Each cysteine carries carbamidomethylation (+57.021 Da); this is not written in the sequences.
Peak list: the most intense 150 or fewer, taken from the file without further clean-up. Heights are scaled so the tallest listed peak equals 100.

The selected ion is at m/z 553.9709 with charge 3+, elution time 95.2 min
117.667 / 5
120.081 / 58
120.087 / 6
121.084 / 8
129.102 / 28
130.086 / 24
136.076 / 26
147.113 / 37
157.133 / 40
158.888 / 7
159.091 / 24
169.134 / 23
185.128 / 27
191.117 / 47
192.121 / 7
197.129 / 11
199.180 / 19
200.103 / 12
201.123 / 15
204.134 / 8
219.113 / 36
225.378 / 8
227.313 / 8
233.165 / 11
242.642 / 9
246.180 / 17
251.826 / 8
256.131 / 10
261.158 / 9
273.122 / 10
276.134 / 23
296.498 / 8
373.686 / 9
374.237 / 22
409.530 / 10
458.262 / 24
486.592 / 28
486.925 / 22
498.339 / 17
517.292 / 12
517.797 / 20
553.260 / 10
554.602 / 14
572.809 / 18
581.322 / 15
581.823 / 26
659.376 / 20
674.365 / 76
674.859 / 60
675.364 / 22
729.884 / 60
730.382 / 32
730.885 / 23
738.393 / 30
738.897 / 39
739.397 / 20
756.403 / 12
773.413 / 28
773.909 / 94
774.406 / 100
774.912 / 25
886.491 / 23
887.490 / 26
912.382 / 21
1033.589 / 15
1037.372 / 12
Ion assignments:
| m/z | ion |
|---|---|
| 147.11 | y1 |
| 374.24 | y4 |
| 1033.59 | y9 |
| 517.29 | y9²⁺ |
| 581.32 | y10²⁺ |
| 674.37 | y11²⁺ |
| 738.39 | y12²⁺ |
| 773.91 | y13²⁺ |
| 185.13 | b2 |
| 129.10 | y1-H2O |
| 130.09 | y1-NH3 |
| 572.81 | y10-NH3²⁺ |
| 729.88 | y12-NH3²⁺ |
| 157.13 | a2 |
| 200.10 | int AQ |
| 120.08 | immonium F |
| 159.09 | immonium W |
| 121.08 | immonium F M+1 |
| 730.38 | y12-NH3²⁺ M+1 |
| 730.89 | y12-NH3²⁺ M+2 |
| 738.90 | y12²⁺ M+1 |
| 739.40 | y12²⁺ M+2 |
| 774.41 | y13²⁺ M+1 |
| 774.91 | y13²⁺ M+2 |
Ranking: {"IAQWQNFRLEGGLK": "99%"}
Modified residues: none
Chemical formula: C76H118N22O20
Calculated monoisotopic mass: 1658.8893 Da
Precursor mass error: +1.0 ppm
Share of listed intensity explained: 53%
Bonds covered: 7 of 13
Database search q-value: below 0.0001
Protein match: Alpha-2-macroglobulin-P (A2m, Q6GQT1)
Protein positions: 181-194
Protein's organism: Mus musculus

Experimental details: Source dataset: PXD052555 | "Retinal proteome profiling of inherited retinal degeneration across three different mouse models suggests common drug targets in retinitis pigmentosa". Source species: Mus musculus. Digestion protease: trypsin. The instrument in this experiment was Q Exactive; ions were fragmented by HCD.